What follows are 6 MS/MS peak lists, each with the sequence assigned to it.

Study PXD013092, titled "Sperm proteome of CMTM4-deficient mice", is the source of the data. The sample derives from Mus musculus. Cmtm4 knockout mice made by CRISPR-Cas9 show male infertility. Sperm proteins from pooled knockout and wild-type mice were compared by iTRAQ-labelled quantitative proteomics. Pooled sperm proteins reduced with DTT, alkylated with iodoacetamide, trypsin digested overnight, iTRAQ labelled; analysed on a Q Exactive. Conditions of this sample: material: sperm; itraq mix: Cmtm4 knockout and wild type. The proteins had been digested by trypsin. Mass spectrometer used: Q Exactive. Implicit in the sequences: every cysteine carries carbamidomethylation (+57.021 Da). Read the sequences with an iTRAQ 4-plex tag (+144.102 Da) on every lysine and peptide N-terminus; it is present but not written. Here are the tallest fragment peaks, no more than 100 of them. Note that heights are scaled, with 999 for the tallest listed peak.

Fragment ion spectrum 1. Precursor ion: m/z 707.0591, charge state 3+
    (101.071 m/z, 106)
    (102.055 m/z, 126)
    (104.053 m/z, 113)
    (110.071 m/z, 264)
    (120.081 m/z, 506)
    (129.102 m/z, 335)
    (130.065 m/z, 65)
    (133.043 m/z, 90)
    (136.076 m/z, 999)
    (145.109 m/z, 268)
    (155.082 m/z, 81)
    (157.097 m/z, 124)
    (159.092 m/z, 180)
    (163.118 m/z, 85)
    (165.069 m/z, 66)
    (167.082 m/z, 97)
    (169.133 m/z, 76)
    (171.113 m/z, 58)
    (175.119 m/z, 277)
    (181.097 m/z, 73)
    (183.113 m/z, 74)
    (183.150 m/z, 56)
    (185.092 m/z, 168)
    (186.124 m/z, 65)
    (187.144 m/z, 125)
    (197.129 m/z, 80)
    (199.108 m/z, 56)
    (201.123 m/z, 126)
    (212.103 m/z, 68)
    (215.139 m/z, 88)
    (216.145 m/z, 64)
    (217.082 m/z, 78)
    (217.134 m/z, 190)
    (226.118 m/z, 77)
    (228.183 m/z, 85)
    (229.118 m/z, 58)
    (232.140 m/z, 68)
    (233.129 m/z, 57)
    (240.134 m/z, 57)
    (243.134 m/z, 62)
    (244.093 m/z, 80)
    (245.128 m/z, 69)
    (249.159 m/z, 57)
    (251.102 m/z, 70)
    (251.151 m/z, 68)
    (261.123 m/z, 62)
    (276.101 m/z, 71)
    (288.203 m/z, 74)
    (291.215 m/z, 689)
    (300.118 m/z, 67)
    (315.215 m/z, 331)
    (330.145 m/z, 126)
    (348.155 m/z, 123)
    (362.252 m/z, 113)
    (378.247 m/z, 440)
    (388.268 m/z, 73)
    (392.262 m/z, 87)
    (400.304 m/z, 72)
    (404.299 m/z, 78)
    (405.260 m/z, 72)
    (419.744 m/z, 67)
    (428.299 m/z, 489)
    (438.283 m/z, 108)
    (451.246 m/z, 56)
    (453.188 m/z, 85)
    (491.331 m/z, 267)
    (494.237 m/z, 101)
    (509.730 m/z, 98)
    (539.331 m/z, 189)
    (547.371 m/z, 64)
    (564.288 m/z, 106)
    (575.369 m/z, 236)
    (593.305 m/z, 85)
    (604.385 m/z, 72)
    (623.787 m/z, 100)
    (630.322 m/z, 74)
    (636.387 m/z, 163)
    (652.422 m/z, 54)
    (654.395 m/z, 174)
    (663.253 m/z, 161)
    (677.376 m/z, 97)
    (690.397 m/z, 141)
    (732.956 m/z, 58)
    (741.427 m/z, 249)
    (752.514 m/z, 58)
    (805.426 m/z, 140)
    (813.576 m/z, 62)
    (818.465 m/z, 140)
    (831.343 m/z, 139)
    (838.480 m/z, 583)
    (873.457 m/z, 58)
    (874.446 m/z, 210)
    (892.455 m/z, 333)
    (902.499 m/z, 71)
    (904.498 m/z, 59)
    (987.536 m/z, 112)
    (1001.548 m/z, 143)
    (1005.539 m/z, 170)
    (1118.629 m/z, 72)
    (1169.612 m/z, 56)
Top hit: AVIFN[+0.9840]DSLLYPSYLSK, near certain
Calculated monoisotopic mass: 2118.1492 Da; Error: +2.9 ppm; Matched intensity: 56%
Assignments: imm(F) 120.08 | imm(Y) 136.08 | intact tag 145.11 | internal-PS-CO 157.10 | internal-PS-H2O 167.08 | internal-SL-H2O 183.11 | internal-PS 185.09 | internal-SL 201.12 | b(1) 216.15 | internal-YP-CO 233.13 | internal-SY 251.10 | internal-YP 261.12 | y(1) 291.22 | b(2) 315.22 | internal-YPS-H2O 330.15 | internal-YPS 348.16 | y(2) 378.25 | a(3) 400.30 | y(6)(2+) 419.74 | b(3) 428.30 | y(3) 491.33 | a(4) 547.37 | b(4) 575.37 | y(4)-H2O 636.39 | y(4) 654.40 | b(5) 690.40 | y(5) 741.43 | b(6) 805.43 | y(6) 838.48 | b(7)-H2O 874.45 | b(7) 892.46 | b(8)-H2O 987.54 | y(7) 1001.55 | b(8) 1005.54 | b(9) 1118.63

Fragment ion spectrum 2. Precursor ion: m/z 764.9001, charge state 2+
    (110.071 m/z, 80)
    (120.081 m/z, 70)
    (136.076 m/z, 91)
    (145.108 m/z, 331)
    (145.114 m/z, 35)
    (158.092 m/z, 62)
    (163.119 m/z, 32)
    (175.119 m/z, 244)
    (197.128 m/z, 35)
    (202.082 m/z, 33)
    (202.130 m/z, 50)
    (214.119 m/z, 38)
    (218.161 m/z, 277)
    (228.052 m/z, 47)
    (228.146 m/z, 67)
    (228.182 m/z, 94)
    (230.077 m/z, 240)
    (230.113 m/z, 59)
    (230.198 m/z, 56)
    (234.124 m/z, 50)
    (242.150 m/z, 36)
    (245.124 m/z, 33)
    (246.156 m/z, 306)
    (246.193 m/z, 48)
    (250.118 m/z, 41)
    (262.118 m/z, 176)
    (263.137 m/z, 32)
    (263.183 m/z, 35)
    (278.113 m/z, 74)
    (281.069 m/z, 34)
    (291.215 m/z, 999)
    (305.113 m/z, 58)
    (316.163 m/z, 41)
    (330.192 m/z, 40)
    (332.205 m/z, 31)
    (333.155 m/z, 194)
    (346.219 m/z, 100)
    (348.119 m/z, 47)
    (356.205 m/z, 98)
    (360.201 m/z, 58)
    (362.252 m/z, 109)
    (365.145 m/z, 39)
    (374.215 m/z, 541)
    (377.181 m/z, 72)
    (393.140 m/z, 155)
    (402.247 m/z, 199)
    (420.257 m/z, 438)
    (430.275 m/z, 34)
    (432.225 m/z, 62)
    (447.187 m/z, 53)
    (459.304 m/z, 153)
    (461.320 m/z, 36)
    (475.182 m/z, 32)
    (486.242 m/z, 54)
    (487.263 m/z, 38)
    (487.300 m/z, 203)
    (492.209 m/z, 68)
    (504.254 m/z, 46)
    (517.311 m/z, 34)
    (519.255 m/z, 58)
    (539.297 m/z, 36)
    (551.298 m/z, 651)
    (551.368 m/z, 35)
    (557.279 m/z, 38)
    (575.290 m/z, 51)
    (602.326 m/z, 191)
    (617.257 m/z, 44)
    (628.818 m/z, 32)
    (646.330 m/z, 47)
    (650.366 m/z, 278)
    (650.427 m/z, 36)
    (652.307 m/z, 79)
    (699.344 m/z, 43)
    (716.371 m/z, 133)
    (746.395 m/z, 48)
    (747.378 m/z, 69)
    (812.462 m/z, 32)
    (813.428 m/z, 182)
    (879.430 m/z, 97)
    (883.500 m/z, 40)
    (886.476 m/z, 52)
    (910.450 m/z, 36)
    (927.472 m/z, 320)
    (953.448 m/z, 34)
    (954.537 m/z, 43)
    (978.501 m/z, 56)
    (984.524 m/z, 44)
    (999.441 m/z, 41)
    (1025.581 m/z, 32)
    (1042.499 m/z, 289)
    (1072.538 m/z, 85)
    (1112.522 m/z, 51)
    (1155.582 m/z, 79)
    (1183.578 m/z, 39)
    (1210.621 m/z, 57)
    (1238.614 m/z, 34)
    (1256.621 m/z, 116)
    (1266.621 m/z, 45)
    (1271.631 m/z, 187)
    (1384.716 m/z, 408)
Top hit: TQIN[+0.9840]NYVMEK, near certain
Calculated monoisotopic mass: 1527.7847 Da; Error: +0.6 ppm; Matched intensity: 62%
Assignments: imm(Y) 136.08 | intact tag 145.11 | internal-N[+0.9840]N-CO 202.08 | a(1) 218.16 | internal-N[+0.9840]N 230.08 | internal-QI 242.15 | b(1) 246.16 | internal-NY-CO 250.12 | internal-YV 263.14 | internal-NY 278.11 | y(1) 291.22 | a(2) 346.22 | b(2)-H2O 356.21 | b(2) 374.22 | internal-NYV 377.18 | internal-N[+0.9840]NY 393.14 | y(2)-H2O 402.25 | y(2) 420.26 | a(3) 459.30 | b(3) 487.30 | internal-N[+0.9840]NYV 492.21 | y(3) 551.30 | b(4) 602.33 | y(4) 650.37 | b(5)-NH3 699.34 | b(5) 716.37 | y(5) 813.43 | b(6) 879.43 | y(6)-NH3 910.45 | y(6) 927.47 | b(7) 978.50 | y(7) 1042.50 | y(8) 1155.58 | y(9)-NH3 1266.62

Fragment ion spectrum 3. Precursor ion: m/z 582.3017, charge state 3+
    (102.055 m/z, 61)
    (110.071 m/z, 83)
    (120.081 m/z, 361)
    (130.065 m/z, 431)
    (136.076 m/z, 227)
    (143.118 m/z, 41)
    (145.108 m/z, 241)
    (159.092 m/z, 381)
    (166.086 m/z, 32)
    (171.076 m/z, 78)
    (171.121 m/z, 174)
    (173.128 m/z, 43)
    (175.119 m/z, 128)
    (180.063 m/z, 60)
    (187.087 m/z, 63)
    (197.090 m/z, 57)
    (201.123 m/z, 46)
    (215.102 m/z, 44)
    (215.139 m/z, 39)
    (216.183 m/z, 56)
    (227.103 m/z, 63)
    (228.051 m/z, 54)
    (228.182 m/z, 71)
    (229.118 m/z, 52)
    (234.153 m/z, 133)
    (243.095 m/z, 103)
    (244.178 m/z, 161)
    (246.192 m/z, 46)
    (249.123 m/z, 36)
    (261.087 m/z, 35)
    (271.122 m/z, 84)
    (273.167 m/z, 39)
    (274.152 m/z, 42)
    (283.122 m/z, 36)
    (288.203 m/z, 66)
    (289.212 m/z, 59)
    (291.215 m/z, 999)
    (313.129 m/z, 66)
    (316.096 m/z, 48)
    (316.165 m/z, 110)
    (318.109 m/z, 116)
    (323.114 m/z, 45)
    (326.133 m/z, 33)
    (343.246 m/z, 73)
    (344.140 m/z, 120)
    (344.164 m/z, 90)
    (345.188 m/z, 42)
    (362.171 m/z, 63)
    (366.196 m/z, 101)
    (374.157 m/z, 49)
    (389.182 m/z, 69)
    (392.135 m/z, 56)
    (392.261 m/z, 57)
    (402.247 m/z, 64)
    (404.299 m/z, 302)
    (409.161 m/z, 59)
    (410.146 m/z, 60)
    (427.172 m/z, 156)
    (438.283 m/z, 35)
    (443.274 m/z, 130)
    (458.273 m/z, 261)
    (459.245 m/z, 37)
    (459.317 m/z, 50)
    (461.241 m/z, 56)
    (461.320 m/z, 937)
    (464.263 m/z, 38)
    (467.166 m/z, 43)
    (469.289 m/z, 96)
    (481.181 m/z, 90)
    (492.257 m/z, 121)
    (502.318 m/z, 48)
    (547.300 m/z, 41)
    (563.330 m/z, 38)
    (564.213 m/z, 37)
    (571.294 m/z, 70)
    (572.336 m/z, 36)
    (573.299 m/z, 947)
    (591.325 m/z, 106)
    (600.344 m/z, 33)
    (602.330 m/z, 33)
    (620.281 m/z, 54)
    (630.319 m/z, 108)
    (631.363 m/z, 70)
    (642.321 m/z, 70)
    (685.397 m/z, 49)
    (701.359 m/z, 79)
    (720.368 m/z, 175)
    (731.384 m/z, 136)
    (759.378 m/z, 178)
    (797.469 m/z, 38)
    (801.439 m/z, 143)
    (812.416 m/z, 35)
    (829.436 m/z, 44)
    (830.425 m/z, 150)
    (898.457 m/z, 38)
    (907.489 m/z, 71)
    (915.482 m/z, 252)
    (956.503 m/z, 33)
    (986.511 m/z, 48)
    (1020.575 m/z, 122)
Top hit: VVDDWAND[-18.0106]GWGLK, very likely
Calculated monoisotopic mass: 1743.8824 Da; Error: +0.5 ppm; Matched intensity: 45%
Assignments: intact tag 145.11 | imm(W) 159.09 | internal-VD 215.10 | a(1) 216.18 | b(1) 244.18 | y(1) 291.22 | b(2) 343.25 | y(2) 404.30 | b(3) 458.27 | y(3) 461.32 | b(4) 573.30 | a(5) 731.38 | b(5) 759.38 | y(6) 801.44 | y(7)-NH3 898.46 | y(7) 915.48 | y(8) 986.51

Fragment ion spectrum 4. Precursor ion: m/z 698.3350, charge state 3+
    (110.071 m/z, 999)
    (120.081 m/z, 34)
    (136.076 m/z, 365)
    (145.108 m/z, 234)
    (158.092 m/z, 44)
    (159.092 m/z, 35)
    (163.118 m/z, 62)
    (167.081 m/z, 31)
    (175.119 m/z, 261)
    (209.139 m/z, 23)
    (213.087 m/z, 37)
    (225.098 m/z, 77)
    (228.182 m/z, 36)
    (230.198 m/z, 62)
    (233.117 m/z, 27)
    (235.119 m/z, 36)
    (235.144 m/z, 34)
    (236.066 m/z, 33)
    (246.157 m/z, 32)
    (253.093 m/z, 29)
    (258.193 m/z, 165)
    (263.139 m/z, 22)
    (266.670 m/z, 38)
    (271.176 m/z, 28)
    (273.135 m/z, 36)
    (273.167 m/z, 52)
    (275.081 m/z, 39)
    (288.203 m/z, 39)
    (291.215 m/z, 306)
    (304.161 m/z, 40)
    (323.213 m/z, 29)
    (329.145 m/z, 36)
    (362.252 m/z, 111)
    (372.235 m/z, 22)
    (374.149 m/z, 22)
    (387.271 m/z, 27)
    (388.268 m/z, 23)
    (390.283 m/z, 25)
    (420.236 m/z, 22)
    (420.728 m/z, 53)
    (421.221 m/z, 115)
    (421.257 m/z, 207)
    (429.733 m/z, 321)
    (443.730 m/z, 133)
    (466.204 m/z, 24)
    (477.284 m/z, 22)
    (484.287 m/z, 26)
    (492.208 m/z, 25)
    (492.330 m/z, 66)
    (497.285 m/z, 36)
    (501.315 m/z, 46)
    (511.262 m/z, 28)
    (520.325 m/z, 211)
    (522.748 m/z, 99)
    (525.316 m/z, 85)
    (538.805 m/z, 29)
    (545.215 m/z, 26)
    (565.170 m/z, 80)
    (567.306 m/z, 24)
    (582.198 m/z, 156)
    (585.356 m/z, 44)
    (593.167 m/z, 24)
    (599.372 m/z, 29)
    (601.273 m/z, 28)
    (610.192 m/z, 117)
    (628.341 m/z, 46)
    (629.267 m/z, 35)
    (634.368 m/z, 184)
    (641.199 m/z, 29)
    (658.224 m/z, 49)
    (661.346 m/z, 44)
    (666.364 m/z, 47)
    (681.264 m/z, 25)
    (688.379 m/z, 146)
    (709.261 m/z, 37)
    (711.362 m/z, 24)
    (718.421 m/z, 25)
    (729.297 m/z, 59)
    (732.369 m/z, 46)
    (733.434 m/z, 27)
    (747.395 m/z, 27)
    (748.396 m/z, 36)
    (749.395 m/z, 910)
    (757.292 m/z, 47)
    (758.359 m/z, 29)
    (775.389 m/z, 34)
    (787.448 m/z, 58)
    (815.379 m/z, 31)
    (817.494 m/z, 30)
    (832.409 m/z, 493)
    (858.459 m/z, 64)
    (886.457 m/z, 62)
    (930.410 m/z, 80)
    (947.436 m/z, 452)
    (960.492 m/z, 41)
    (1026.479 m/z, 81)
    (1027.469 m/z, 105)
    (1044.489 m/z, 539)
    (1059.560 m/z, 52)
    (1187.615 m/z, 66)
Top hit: LYVNDHYPN[+0.9840]GNCNVLR, near certain
Calculated monoisotopic mass: 2091.9918 Da; Error: -4.1 ppm; Matched intensity: 67%
Assignments: imm(H) 110.07 | imm(Y) 136.08 | intact tag 145.11 | y(1)-NH3 158.09 | y(1) 175.12 | internal-PN[+0.9840] 213.09 | internal-DH-CO 225.10 | a(1) 230.20 | internal-YV-CO 235.14 | internal-DH 253.09 | b(1) 258.19 | internal-YV 263.14 | y(2)-NH3 271.18 | internal-NC 275.08 | y(2) 288.20 | internal-VND 329.15 | internal-CNV 374.15 | y(3) 387.27 | b(2) 421.26 | b(6)(2+) 443.73 | internal-VNDH 466.20 | y(4)-NH3 484.29 | internal-YVND 492.21 | a(3) 492.33 | y(4) 501.32 | b(3) 520.33 | y(9)(2+) 522.75 | b(4) 634.37 | internal-PN[+0.9840]GNCN 658.22 | y(5) 661.35 | b(5)-NH3 732.37 | b(5) 749.40 | y(6)-NH3 758.36 | y(6) 775.39 | y(7)-NH3 815.38 | y(7) 832.41 | a(6) 858.46 | b(6) 886.46 | y(8)-NH3 930.41 | y(8) 947.44 | y(9)-NH3 1027.47 | y(9) 1044.49

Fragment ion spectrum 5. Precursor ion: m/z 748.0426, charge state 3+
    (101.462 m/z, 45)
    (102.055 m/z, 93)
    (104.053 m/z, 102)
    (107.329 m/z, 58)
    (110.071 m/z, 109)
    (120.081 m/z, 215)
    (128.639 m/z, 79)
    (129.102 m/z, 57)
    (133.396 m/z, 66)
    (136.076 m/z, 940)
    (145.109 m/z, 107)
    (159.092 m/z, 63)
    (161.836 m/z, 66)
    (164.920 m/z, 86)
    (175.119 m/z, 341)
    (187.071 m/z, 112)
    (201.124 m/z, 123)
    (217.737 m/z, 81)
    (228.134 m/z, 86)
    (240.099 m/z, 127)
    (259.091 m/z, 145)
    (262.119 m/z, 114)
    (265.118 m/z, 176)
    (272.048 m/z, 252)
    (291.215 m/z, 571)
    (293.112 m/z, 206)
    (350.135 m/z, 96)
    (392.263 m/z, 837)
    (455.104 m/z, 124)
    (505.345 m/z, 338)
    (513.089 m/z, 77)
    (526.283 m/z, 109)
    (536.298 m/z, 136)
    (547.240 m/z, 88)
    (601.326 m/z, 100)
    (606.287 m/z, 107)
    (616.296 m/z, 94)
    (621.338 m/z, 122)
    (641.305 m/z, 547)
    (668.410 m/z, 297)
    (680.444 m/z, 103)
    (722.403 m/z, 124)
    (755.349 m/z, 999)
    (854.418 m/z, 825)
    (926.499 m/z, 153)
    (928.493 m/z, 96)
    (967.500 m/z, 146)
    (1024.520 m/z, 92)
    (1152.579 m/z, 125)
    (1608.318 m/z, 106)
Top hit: AFYN[+0.9840]NVLGEYEEYITK, near certain
Calculated monoisotopic mass: 2241.1085 Da; Error: -1.1 ppm; Matched intensity: 68%
Assignments: imm(E) 102.06 | imm(F) 120.08 | imm(Y) 136.08 | intact tag 145.11 | internal-GE 187.07 | internal-EE 259.09 | internal-EY-CO 265.12 | y(1) 291.22 | internal-EY 293.11 | internal-GEY 350.14 | y(2) 392.26 | y(3) 505.35 | b(3) 526.28 | b(4) 641.31 | y(4) 668.41 | b(5) 755.35 | b(6) 854.42 | y(6) 926.50 | b(7) 967.50 | b(8) 1024.52

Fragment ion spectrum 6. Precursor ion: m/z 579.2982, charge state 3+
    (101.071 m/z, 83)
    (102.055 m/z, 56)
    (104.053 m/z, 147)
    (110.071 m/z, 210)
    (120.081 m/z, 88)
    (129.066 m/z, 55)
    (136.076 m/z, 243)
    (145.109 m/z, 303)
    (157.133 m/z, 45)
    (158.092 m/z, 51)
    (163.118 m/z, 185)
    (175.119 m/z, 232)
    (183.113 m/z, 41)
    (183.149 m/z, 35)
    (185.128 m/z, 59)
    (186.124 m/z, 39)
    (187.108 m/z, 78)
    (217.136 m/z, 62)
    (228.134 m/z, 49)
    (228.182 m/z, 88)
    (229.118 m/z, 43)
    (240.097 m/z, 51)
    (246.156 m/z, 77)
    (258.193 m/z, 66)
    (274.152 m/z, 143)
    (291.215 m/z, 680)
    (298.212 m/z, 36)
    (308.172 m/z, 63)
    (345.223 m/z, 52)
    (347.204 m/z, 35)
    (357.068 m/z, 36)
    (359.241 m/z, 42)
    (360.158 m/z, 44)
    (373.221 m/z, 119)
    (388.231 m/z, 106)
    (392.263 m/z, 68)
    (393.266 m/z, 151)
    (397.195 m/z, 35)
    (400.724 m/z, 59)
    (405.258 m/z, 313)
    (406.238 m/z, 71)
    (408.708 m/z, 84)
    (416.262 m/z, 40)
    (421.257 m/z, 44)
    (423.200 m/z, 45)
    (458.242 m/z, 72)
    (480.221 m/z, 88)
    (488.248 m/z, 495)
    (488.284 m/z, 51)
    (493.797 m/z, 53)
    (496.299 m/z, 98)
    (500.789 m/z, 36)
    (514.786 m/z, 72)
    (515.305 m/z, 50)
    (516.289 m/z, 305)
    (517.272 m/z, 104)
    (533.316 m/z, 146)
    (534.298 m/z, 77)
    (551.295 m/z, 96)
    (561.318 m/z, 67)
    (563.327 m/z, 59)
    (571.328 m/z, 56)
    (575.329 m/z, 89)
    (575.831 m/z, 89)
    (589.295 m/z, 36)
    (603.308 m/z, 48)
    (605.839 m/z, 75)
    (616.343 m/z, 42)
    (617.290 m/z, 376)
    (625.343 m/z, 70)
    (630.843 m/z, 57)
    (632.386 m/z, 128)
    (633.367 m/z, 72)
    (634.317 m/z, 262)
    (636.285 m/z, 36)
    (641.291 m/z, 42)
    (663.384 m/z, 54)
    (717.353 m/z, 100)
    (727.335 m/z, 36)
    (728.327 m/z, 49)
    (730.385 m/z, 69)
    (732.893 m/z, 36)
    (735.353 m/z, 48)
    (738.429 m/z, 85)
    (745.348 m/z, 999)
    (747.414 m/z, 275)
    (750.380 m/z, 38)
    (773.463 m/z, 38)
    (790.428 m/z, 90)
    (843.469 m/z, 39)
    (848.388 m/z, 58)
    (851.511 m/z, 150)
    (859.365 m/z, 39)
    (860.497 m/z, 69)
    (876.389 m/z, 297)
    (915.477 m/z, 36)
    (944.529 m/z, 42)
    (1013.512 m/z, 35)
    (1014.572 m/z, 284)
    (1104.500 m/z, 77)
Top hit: EVDEQMLN[+0.9840]VQNK, near certain
Calculated monoisotopic mass: 1734.8702 Da; Error: +1.5 ppm; Matched intensity: 53%
Assignments: imm(Q) 101.07 | imm(E) 102.06 | imm(M) 104.05 | intact tag 145.11 | internal-VQ 228.13 | internal-LN[+0.9840] 229.12 | a(1) 246.16 | b(1) 274.15 | y(1) 291.22 | a(2) 345.22 | internal-MLN[+0.9840] 360.16 | b(2) 373.22 | y(2)-NH3 388.23 | y(2) 405.26 | b(3) 488.25 | y(3)-H2O 515.31 | y(3)-NH3 516.29 | y(3) 533.32 | a(4) 589.30 | b(4) 617.29 | y(4) 632.39 | a(5) 717.35 | b(5)-H2O 727.34 | b(5)-NH3 728.33 | y(5)-NH3 730.39 | b(5) 745.35 | y(5) 747.41 | y(6)-NH3 843.47 | b(6)-NH3 859.37 | y(6) 860.50 | b(6) 876.39 | b(8) 1104.50